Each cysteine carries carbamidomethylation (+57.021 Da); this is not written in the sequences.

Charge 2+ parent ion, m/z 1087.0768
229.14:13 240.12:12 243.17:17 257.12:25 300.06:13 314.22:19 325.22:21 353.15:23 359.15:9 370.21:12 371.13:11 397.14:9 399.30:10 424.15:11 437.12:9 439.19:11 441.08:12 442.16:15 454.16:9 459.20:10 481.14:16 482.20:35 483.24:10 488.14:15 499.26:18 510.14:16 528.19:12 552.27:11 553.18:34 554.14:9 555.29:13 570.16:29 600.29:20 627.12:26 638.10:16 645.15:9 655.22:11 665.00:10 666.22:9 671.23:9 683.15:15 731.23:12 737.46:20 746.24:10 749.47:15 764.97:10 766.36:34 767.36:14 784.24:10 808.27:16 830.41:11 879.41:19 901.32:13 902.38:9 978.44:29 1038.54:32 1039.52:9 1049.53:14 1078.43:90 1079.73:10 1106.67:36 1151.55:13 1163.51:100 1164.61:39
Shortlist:
1. QGALEAITIIGGAGLAHYFDR, confident, 99%
PTMs: none
Molecular formula: C98H153N27O29
Mass error: +2.9 ppm
Backbone bonds with an ion: 11 of 20
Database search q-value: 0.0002
Protein: Toxin YwqJ (ywqJ, P96722)
Residues: 385-405
Residues whose order the peaks leave open: Q1-A3, I7-I10, G14-L15, A16-H17, F19-R21
Peak assignments: 1163.51 y11, 1078.43 prec-H2O^2, 1164.61 y11 iso1, 1106.67 y10, 482.20 b5-NH3, 766.36 b8-H2O, 553.18 b6-NH3, 570.16 b6, 978.44 y8, 257.12 b3, 353.15 b4-NH3, 600.29 y4, 879.41 b9-H2O, 499.26 b5, 481.14 b5-H2O, 808.27 y6, 1049.53 y9, 229.14 a3, 370.21 b4, 240.12 b3-NH3, 552.27 b6-H2O, 483.24 b5-NH3 iso1, 554.14 b6-NH3 iso1, 437.12 y3

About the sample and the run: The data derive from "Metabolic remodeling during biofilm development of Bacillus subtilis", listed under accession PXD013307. Source species: Bacillus subtilis subsp. subtilis NCIB 3610 = ATCC 6051 = DSM 10. Enzymatic digestion was performed using trypsin. Precursors were fragmented using HCD. Fragment tolerance: 0.5 m/z.